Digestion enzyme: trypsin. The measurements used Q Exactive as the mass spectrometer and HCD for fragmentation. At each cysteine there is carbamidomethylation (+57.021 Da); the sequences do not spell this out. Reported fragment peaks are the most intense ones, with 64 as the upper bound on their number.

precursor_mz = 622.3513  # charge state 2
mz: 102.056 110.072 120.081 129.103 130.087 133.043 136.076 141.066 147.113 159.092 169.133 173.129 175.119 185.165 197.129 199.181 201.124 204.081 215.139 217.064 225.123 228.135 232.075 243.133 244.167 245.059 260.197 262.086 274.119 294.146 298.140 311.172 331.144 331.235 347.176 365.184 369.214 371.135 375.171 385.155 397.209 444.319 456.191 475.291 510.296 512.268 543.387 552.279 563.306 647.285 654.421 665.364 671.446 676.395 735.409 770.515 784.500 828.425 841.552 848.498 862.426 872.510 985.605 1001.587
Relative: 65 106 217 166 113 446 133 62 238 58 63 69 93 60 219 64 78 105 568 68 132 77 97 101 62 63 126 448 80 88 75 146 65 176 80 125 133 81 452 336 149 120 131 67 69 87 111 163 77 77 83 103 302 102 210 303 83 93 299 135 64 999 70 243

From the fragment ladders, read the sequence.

For the precursor at m/z 622.3513 in charge state 2+, the neutral mass is 1242.688 Da.

y ladder from the C-terminus, baseline water + proton = 19.018:
y1 147.113: +128.095 = K
y2 260.197: +113.084 = L/I
y3 331.235: +71.038 = A
y4 444.319: +113.084 = L/I
y5 543.387: +99.068 = V
y6 671.446: +128.059 = Q
y7 770.515: +99.069 = V
y8 841.552: +71.037 = A
y9 1001.587: +160.035 = C(+57.02)
What is left from the last y ion to MH+: 242.11 = a mass that would fit E + L/I, or N + Q

Reading, N- to C-terminus: {242.11}CAVQVLALK (unresolved stretches are given as masses). Read L as L or I.

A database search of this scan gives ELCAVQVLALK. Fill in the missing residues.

- EL: calculated 242.127, observed 242.11
The whole peptide comes to 1242.701 Da, against 1242.688 measured.

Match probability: 0.90
Interpreted peaks: [(147.113, "y1"), (260.197, "y2"), (331.235, "y3"), (444.319, "y4"), (543.387, "y5"), (671.446, "y6"), (770.515, "y7"), (841.552, "y8"), (1001.587, "y9"), (243.133, "b2"), (129.103, "y1-H2O"), (130.087, "y1-NH3"), (654.421, "y6-NH3"), (225.123, "b2-H2O"), (385.155, "b3-H2O"), (456.191, "b4-H2O"), (102.056, "a1"), (215.139, "a2"), (375.171, "a3"), (331.144, "int CAV"), (133.043, "imm(C(cam))")]